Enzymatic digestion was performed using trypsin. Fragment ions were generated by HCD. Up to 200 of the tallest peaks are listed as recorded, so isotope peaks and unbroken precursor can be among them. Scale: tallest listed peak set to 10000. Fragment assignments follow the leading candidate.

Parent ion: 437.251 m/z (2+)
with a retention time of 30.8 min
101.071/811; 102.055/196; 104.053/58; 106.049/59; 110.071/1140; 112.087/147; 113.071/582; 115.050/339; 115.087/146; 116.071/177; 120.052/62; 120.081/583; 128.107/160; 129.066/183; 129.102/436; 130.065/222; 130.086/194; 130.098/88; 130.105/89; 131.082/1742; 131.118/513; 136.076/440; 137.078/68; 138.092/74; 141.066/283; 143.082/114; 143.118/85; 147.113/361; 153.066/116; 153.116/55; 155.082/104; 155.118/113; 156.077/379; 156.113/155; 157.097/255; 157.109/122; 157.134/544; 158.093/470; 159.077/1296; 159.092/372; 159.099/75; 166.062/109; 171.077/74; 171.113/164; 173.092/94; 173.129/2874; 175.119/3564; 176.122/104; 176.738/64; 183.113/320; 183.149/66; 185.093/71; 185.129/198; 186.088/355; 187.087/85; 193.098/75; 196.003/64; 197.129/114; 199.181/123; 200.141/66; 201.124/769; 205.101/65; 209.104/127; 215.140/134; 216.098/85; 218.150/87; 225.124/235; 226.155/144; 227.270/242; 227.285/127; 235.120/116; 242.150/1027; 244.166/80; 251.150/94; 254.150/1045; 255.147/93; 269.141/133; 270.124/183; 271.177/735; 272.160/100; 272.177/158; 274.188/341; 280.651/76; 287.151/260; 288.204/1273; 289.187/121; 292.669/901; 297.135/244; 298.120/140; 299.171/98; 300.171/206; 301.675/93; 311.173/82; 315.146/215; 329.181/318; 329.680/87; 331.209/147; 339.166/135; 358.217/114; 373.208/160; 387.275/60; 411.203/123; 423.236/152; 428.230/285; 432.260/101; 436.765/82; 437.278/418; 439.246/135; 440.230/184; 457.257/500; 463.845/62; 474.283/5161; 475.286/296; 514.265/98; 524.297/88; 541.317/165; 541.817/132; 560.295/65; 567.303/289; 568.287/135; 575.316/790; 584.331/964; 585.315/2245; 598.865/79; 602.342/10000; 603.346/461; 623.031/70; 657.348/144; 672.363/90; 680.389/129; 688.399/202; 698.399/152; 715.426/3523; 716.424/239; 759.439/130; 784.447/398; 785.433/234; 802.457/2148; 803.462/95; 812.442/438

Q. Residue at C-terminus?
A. Arginine, i.e. R.

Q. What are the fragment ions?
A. 101.07 [Imm-Q], 112.09 [Imm-R-NH3], 131.08 [a2+], 141.07 [b2-H2O+], 157.11 [y1-H2O+], 158.09 [y1-NH3+], 159.08 [b2+], 159.09 [Imm-W], 173.13 [int. SI-CO], 175.12 [y1+], 176.12 [y1+ iso1], 183.11 [int. SI-H2O], 201.12 [int. SI], 242.15 [int. IQ], 244.17 [a3+], 254.15 [b3-H2O+], 271.18 [y2-NH3+], 272.16 [b3+], 272.18 [int. WL-CO], 287.15 [int. QW-CO], 288.20 [y2+], 300.17 [int. WL], 301.68 [y4++], 311.17 [int. SIQ-H2O], 315.15 [int. QW], 329.18 [int. SIQ], 358.22 [y5++], 428.23 [int. IQW], 457.26 [y3-NH3+], 474.28 [y3+], 475.29 [y3+ iso1], 541.32 [int. IQWL], 568.29 [b5-H2O+], 584.33 [y4-H2O+], 585.32 [y4-NH3+], 602.34 [y4+], 603.35 [y4+ iso1], 698.40 [y5-NH3+], 715.43 [y5+], 716.42 [y5+ iso1], 784.45 [y6-H2O+], 785.43 [y6-NH3+], 802.46 [y6+], 803.46 [y6+ iso1]

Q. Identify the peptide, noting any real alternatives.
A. ASIQWLR [very high]